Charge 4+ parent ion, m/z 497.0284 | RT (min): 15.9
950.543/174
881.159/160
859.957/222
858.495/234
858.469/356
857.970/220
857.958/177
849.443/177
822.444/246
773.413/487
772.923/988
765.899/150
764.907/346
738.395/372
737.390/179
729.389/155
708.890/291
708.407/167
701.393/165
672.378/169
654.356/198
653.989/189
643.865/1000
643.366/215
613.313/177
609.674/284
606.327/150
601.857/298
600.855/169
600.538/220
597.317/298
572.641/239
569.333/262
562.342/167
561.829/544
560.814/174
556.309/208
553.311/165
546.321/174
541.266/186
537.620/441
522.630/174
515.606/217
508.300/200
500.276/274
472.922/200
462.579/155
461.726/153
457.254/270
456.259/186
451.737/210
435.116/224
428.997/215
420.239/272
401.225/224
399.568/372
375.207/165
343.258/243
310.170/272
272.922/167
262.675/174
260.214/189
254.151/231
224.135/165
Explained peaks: 254.151: b3-NH3, 472.922: y11^3, 515.606: y13^3, 553.311: y9-NH3^2, 561.829: y9^2, 569.333: b7, 597.317: y5, 643.366: y10^2, 708.890: y11^2, 737.390: y12^2, 772.923: y13^2, 822.444: y14^2, 849.443: y15-NH3^2, 857.970: y15^2, 858.469: y15^2 M+1
Proposed peptide: AAKAVAGMYKQRLPPRPM
Estimated confidence: fairly confident, 90%
Mods: none; Precursor mass error: -0.9 ppm; Matched intensity: 28%; Protein: Protein PRRC1 (Prrc1, Q3UPH1); Residues: 426-443; Residues whose order the peaks leave open: A1-K3, K10-L13, P14-M18

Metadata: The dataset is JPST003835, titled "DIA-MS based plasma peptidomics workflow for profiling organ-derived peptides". The sample was sourced from Mus musculus. Digestion enzyme: none used. Acquired on timsTOF HT.